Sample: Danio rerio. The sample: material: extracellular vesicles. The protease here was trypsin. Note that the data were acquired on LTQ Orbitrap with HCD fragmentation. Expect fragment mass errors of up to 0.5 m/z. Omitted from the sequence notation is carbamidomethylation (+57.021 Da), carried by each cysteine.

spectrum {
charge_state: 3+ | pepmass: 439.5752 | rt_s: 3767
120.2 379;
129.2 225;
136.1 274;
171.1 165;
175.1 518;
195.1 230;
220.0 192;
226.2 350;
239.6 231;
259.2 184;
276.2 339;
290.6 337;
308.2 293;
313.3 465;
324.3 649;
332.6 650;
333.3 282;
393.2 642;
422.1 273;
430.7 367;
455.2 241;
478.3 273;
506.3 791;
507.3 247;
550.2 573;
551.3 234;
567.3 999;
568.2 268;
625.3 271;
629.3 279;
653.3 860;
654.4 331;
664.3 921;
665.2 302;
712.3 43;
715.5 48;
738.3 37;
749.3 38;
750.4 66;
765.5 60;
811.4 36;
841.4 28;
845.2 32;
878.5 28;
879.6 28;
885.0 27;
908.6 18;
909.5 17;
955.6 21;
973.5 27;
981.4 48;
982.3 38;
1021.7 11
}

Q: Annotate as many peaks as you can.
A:
y1 +R 175.1
y2 +T 276.2
y3++ +Y 220.0
y4 +Q 567.3
y5 +P 664.3
y5++ 332.6
y6 +F 811.4
y8 +GL 981.4
b4 393.2
b5 +L 506.3
b6 +F 653.3
b7 +P 750.4
b8 +Q 878.5
y2-NH3 259.2
y3-NH3 422.1
y4-NH3 550.2
a2 171.1
a3 308.2
a5 478.3
imm F 120.2
imm Y 136.1
b5 iso1 507.3
y4-NH3 iso1 551.3
y4 iso1 568.2
b6 iso1 654.4
y5 iso1 665.2
y8 iso1 982.3

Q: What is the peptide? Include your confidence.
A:
  VVHGLFPQYTR	confident, 99%

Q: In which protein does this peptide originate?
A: 1-phosphatidylinositol phosphodiesterase-like isoform X1 (si:dkey-152b24.6, E7F6Q4), residues 100 to 110.

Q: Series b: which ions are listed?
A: b4, b5, b6, b7 and b8.